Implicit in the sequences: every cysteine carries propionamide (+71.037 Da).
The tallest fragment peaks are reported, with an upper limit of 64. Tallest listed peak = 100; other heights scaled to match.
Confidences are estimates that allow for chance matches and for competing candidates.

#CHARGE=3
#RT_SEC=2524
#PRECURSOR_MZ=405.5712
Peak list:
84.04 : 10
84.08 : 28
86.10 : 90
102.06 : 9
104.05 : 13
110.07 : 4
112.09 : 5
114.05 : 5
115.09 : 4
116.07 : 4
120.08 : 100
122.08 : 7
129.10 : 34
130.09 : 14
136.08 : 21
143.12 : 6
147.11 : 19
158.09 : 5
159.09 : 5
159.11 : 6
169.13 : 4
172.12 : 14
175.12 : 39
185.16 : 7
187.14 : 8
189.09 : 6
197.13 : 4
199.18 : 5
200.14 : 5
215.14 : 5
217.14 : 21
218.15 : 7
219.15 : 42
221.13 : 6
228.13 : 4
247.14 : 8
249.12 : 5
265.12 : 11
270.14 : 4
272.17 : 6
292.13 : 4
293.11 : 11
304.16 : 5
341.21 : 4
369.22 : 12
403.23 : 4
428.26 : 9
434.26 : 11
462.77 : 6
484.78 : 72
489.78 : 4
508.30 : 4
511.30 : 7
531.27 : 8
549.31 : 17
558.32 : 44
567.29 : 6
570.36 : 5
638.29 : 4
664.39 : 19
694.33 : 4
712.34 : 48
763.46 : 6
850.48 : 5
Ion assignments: y1 +R at 175.12 | y2 +P at 272.17 | y3 +P at 369.22 | y6++ +GVR at 341.21 | y8++ +SV at 434.26 | y9++ +T at 484.78 | y10++ +F at 558.32 | b2 +VF at 247.14 | y1-NH3 at 158.09 | y4-NH3 at 508.30 | y6-NH3 at 664.39 | y7-NH3 at 763.46 | y8-NH3 at 850.48 | y10-H2O++ at 549.31 | a2 at 219.15 | TS internal at 189.09 | FT-CO internal at 221.13 | FT internal at 249.12 | Imm-R-NH3 at 112.09 | Imm-F at 120.08
Shortlist:
1. VFTSVGVRPPR - 99%
Modified residues: none | Error: -1.1 ppm | Intensity explained: 45% | Bond coverage: 7 of 10 | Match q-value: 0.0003 | Neutral mass: 1213.692 Da | Order not shown by the fragments: S4-V5, G6-R8

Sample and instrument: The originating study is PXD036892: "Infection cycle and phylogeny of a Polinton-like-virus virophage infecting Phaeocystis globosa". The sample: method: Q Exactive HF. The peptides come from proteins digested with trypsin. Ion dissociation was performed by HCD.